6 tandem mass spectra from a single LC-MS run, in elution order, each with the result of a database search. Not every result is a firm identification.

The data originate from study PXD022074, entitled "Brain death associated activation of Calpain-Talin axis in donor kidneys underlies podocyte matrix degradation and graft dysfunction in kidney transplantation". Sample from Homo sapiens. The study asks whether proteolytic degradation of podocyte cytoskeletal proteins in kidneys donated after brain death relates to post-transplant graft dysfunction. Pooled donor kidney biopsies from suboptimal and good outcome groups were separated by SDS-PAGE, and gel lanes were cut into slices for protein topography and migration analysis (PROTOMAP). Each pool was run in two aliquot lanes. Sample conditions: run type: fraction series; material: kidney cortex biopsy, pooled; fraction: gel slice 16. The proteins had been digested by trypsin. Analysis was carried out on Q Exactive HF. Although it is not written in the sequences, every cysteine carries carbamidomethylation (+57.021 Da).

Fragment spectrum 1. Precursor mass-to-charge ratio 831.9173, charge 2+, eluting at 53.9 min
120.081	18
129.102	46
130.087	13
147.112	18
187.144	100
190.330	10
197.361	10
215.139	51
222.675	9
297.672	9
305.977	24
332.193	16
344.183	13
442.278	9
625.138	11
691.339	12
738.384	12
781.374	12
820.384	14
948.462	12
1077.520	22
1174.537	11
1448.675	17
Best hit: TIEELEKEMLN[Deamidated]GQK, probability 95%
Peak labels:
120.081	18	?
129.102	46	y1-18
130.087	13	y1-17
147.112	18	y1
187.144	100	a2
190.330	10	?
197.361	10	?
215.139	51	b2
222.675	9	?
297.672	9	?
305.977	24	?
332.193	16	y3
344.183	13	b3
442.278	9	?
625.138	11	?
691.339	12	y6
738.384	12	?
781.374	12	?
820.384	14	y7
948.462	12	?
1077.520	22	y9
1174.537	11	?
1448.675	17	y12

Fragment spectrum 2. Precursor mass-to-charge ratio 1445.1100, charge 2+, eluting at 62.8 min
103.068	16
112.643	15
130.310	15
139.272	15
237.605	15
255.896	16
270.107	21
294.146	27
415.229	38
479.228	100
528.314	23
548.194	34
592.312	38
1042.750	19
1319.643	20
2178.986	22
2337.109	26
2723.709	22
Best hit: ASPDGYDCYFDNVGGEFSNTVIGQM[Oxidation]K via the M+2 peak, probability 25%; ASPDGYDCYFDN[Deamidated]VGGEFSNTVIGQM[Oxidation]K via the M+1 peak, probability 20%; ASPDGYDCYFDNVGGEFSN[Deamidated]TVIGQM[Oxidation]K via the M+1 peak, probability 15%
The 1 Da shift has two readings: isotope or deamidation.
Peak labels under the best match:
103.068	16	?
112.643	15	?
130.310	15	?
139.272	15	?
237.605	15	?
255.896	16	?
270.107	21	int(PDG)
294.146	27	y2
415.229	38	y4-64
479.228	100	y4
528.314	23	y5-64
548.194	34	?
592.312	38	y5
1042.750	19	?
1319.643	20	?
2178.986	22	?
2337.109	26	?
2723.709	22	?

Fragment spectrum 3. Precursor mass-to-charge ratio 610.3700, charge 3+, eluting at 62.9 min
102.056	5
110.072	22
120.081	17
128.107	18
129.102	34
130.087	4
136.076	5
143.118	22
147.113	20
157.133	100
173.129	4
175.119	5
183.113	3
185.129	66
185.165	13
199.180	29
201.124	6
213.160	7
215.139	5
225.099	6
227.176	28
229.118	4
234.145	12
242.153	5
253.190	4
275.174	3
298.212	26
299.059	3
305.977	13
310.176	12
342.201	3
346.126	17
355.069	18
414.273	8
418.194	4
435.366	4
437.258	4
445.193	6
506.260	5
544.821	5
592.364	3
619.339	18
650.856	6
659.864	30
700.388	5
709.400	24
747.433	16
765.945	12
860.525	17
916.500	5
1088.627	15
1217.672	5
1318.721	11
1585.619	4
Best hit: ALLLVTEDILKLNASSK via the M+1 peak, probability 99%
Peak labels:
102.056	5	imm. E
110.072	22	?
120.081	17	?
128.107	18	?
129.102	34	y1-18
130.087	4	y1-17
136.076	5	?
143.118	22	?
147.113	20	y1
157.133	100	a2
173.129	4	int(VT-28)
175.119	5	?
183.113	3	int(VT-18)
185.129	66	b2
185.165	13	int(LV-28)
199.180	29	int(LL-28)
201.124	6	int(VT)
213.160	7	int(LV)
215.139	5	?
225.099	6	?
227.176	28	int(LL)
229.118	4	int(DI)
234.145	12	y2
242.153	5	?
253.190	4	?
275.174	3	?
298.212	26	b3
299.059	3	?
305.977	13	?
310.176	12	y6^2
342.201	3	int(DIL)
346.126	17	int(TED)
355.069	18	?
414.273	8	?
418.194	4	?
435.366	4	?
437.258	4	?
445.193	6	int(VTED)
506.260	5	y5
544.821	5	y10^2
592.364	3	?
619.339	18	y6
650.856	6	y12-18^2
659.864	30	y12^2
700.388	5	y13-18^2
709.400	24	y13^2
747.433	16	y7
765.945	12	y14^2
860.525	17	y8
916.500	5	?
1088.627	15	y10
1217.672	5	y11
1318.721	11	y12
1585.619	4	?

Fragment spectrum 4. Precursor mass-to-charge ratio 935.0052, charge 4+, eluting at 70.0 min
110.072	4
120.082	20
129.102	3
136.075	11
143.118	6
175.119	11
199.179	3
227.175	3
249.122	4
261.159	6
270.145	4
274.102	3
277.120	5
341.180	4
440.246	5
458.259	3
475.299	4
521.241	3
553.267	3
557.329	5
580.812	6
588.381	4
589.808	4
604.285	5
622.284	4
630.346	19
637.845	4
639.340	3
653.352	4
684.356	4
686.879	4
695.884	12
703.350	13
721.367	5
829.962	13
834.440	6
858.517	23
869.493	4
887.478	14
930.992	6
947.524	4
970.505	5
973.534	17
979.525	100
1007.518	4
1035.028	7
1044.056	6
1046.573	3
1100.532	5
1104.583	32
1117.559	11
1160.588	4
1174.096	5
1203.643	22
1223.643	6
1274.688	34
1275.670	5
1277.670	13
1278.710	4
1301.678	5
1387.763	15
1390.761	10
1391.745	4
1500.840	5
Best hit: GITSVVPSHQATVLLFEPSN[Deamidated]GTLLAVMDGNVITAKR, probability 98%
Peak labels:
110.072	4	imm. H
120.082	20	imm. F
129.102	3	?
136.075	11	?
143.118	6	a2
175.119	11	y1
199.179	3	int(LL-28)
227.175	3	int(LL)
249.122	4	?
261.159	6	int(LF)
270.145	4	?
274.102	3	int(N[Deamidated]GT)
277.120	5	?
341.180	4	b4-18
440.246	5	b5-18
458.259	3	b5
475.299	4	y4
521.241	3	int(PSHQA)
553.267	3	?
557.329	5	b6
580.812	6	b12-18^2
588.381	4	y5
589.808	4	b12^2
604.285	5	?
622.284	4	?
630.346	19	b13-18^2
637.845	4	y12^2
639.340	3	b13^2
653.352	4	y19^3
684.356	4	?
686.879	4	b14-18^2
695.884	12	b14^2
703.350	13	?
721.367	5	?
829.962	13	y16^2
834.440	6	?
858.517	23	y8
869.493	4	?
887.478	14	y17^2
930.992	6	y18^2
947.524	4	?
970.505	5	y19-18^2
973.534	17	y9
979.525	100	y19^2
1007.518	4	?
1035.028	7	y20-18^2
1044.056	6	y20^2
1046.573	3	?
1100.532	5	?
1104.583	32	y10
1117.559	11	y21^2
1160.588	4	b12-18
1174.096	5	?
1203.643	22	y11
1223.643	6	b24-17^2
1274.688	34	y12
1275.670	5	?
1277.670	13	b13
1278.710	4	?
1301.678	5	?
1387.763	15	y13
1390.761	10	b14
1391.745	4	?
1500.840	5	y14

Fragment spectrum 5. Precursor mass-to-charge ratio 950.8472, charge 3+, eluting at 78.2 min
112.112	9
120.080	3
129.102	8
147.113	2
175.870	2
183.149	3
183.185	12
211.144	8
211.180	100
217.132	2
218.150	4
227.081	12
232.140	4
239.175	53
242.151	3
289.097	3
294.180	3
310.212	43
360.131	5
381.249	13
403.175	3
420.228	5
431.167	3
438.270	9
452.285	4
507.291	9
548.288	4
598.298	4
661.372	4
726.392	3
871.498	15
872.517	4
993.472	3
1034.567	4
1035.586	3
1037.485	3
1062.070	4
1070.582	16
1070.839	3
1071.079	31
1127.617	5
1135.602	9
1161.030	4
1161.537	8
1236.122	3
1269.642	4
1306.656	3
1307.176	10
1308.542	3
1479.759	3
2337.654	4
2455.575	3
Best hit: [Delta:H(2)C(2)]-IVAAGCIPLTLGGDHTITYPILQAMAK, probability 90%
Peak labels:
112.112	9	a1
120.080	3	?
129.102	8	y1-18
147.113	2	y1
175.870	2	?
183.149	3	int(IP-28)
183.185	12	?
211.144	8	int(IP)
211.180	100	a2
217.132	2	?
218.150	4	y2
227.081	12	?
232.140	4	?
239.175	53	b2
242.151	3	int(LQ)
289.097	3	int(AGC)
294.180	3	?
310.212	43	b3
360.131	5	int(AAGC)
381.249	13	b4
403.175	3	?
420.228	5	y4
431.167	3	?
438.270	9	b5
452.285	4	int(PILQ)
507.291	9	?
548.288	4	y5
598.298	4	b6
661.372	4	y6
726.392	3	?
871.498	15	y8
872.517	4	?
993.472	3	?
1034.567	4	y9
1035.586	3	?
1037.485	3	?
1062.070	4	y20-17^2
1070.582	16	y20^2
1070.839	3	?
1071.079	31	y20^2 iso1
1127.617	5	?
1135.602	9	y10
1161.030	4	?
1161.537	8	?
1236.122	3	?
1269.642	4	?
1306.656	3	?
1307.176	10	?
1308.542	3	?
1479.759	3	?
2337.654	4	?
2455.575	3	?

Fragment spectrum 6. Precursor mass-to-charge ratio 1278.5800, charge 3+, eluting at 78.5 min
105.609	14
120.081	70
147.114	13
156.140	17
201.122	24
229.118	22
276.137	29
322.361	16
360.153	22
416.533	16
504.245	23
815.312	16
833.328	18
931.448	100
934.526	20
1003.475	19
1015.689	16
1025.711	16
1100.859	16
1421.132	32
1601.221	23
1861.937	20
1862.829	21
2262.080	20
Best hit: DLFGAEPFDPFNCGAADFPPDIQSKLDEMQEGFK via the M+1 peak, probability 50%; DLFGAEPFDPFN[Deamidated]CGAADFPPDIQSKLDEMQEGFK, probability 10%
The 1 Da shift has two readings: isotope or deamidation.
Peak labels under the best match:
105.609	14	?
120.081	70	imm. F
147.114	13	y1
156.140	17	?
201.122	24	a2
229.118	22	b2
276.137	29	int(FGA)
322.361	16	?
360.153	22	int(PFD)
416.533	16	?
504.245	23	b5
815.312	16	?
833.328	18	?
931.448	100	y16^2
934.526	20	?
1003.475	19	?
1015.689	16	?
1025.711	16	?
1100.859	16	?
1421.132	32	y25^2
1601.221	23	?
1861.937	20	y16
1862.829	21	?
2262.080	20	?